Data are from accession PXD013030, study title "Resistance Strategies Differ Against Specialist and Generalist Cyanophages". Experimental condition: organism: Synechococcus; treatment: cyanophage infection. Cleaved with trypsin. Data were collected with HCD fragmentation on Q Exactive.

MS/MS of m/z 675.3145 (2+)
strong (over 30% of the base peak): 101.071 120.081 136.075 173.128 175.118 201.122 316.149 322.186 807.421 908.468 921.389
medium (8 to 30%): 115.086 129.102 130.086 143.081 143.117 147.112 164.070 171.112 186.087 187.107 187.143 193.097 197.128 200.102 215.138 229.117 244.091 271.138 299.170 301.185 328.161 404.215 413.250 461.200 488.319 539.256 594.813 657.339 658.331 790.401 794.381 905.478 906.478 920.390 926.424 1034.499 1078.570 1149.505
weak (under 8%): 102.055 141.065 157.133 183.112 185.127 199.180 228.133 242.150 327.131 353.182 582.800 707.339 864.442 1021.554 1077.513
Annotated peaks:
mz,ion
175.118,y1
322.186,y2
921.389,y7
461.200,y7++
1149.505,y9
201.122,b2
316.149,b3
183.112,b2-H2O
173.128,a2
229.117,LD internal
102.055,immonium E
120.081,immonium F
Putative IDs: {"SLDLPEEEN(deam)FR": "very high, 98%"}
PTMs: deamidation on N9
Chemical formula: C58H88N14O23
Monoisotopic mass: 1348.6147 Da
Precursor mass error: -0.2 ppm
Bonds covered: 5 of 10
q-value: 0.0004
Measured neutral mass: 1348.614 Da